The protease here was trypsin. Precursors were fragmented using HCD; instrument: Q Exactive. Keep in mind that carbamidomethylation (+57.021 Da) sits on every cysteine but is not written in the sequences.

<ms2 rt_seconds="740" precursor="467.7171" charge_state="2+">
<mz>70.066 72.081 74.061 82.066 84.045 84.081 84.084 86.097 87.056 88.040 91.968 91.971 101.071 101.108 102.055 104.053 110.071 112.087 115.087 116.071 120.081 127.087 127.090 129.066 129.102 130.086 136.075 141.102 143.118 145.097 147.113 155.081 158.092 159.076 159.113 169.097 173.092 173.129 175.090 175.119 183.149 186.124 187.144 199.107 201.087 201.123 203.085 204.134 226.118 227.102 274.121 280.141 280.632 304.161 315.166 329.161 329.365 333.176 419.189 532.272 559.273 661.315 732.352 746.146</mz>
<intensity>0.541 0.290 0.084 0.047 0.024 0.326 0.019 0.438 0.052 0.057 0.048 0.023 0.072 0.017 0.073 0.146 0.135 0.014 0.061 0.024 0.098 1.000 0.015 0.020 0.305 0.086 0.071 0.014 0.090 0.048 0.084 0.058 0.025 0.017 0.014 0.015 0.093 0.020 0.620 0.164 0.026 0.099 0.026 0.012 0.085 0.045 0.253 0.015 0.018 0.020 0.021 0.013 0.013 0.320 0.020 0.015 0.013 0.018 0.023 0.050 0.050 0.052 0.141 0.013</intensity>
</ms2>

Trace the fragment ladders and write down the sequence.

The uncharged mass of the precursor at m/z 467.7171 (2+) is 933.420 Da.

The y series is read from the C-terminus and starts from water plus a proton (19.018):
y1 175.119: +156.101 = R
y2 304.161: +129.042 = E
y3 419.189: +115.028 = D
y4 532.272: +113.083 = L/I
y5 661.315: +129.043 = E
y6 732.352: +71.037 = A
Step from the last y ion to MH+: 202.07 = a gap that may be A + M, or D + S (this step gives no order)

b ions: N-terminus first, starting mass one proton (1.007):
b2 203.085: +202.078 = a gap that may be A + M, or D + S, or T + T (this step gives no order)
b3 274.121: +71.036 = A

Together the steps give {202.078}AELDER, with each open stretch written as its mass. Any L could be I.

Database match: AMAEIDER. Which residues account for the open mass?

202.078 Da is AM, whose residues add up to 202.078.
Its calculated mass is 933.423 Da, and the precursor gives 933.420.

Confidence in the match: probable, 90%
Peak annotations: a2 = 175.090, L/I immonium = 86.097, y2 = 304.161, b2 = 203.085, y1 = 175.119, M immonium = 104.053, y6 = 732.352, E immonium = 102.055, D immonium = 88.040, y5 = 661.315, y4 = 532.272, y1-NH3 = 158.092, E-H2O immonium = 84.045, y3 = 419.189, b3 = 274.121, R-NH3 immonium = 112.087